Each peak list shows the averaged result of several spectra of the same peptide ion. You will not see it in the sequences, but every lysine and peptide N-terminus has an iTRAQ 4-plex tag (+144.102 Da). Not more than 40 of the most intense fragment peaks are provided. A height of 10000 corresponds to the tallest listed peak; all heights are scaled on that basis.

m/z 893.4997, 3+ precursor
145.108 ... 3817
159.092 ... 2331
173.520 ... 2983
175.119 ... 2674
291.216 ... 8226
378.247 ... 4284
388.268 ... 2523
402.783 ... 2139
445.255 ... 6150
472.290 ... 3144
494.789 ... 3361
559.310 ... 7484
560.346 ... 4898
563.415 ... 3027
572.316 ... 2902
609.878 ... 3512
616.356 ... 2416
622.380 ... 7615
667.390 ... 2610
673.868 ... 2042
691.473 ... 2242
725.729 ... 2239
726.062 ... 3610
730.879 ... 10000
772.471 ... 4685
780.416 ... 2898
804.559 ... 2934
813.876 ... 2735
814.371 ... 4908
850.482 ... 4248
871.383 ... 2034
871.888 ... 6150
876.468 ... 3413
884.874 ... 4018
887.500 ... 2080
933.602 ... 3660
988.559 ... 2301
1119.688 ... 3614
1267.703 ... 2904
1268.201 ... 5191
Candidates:
1) KAENTGVELDDVWELQKK [very high]
Monoisotopic mass: 2677.4774 Da
Backbone bonds with an ion: 11 of 17
Peaks accounted for:
y1: 291.216
y2: 563.415
y3: 691.473
y4: 804.559
y4²⁺: 402.783
y5: 933.602
y6: 1119.688
y6²⁺: 560.346
y7²⁺: 609.878
y8²⁺: 667.390
b6²⁺: 445.255
b7²⁺: 494.789
b8²⁺: 559.310
b11²⁺: 730.879
b12²⁺: 780.416
prec-H2O³⁺: 887.500
Imm-W: 159.092
whole tag: 145.108

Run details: Species of origin: Plasmodium falciparum. Peptides were fragmented with HCD.